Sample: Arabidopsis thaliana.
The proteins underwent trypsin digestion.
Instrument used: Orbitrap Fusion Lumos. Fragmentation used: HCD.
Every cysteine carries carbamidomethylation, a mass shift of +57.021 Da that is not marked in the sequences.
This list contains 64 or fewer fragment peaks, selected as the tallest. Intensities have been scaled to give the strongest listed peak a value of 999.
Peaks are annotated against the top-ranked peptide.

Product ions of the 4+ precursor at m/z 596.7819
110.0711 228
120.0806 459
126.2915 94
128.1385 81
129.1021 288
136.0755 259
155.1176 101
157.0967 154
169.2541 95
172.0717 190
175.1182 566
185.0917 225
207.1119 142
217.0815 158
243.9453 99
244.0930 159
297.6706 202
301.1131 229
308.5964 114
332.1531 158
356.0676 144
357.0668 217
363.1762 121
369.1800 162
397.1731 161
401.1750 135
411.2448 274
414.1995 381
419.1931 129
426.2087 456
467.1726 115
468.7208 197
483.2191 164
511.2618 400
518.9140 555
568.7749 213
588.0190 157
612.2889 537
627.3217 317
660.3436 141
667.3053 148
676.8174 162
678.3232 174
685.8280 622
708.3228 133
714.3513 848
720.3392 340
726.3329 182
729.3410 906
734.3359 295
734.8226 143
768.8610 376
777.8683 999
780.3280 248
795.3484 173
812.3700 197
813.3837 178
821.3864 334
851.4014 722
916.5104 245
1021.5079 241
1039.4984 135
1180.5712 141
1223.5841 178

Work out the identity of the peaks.
mz,ion
175.1182,y1 +R
411.2448,y3 +HV
627.3217,y5 +SE
714.3513,y6 +S
851.4014,y7 +H
426.2087,y7^2+
1021.5079,y9 +GL
511.2618,y9^2+
568.7749,y10^2+ +D
1223.5841,y11 +S
612.2889,y11^2+
685.8280,y12^2+ +F
729.3410,y13^2+ +S
777.8683,y14^2+ +P
518.9140,y14^3+
821.3864,y15^2+ +S
414.1995,b4
676.8174,y12-H2O^2+
720.3392,y13-H2O^2+
768.8610,y14-H2O^2+
397.1731,b4-NH3
726.3329,b7-NH3
812.3700,b8-H2O
157.0967,int. SP-CO
172.0717,int. GN
185.0917,int. SP
217.0815,int. SE
244.0930,int. NE
301.1131,int. GNE
419.1931,int. SPSF
110.0711,imm H
120.0806,imm F

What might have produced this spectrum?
{"LGNELSESPSFSDGLHSSEHVR": 0.99}

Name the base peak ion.
The ion y14^2+ accounts for m/z 777.8683: the last 14 residues (PSFSDGLHSSEHVR), charge 2+.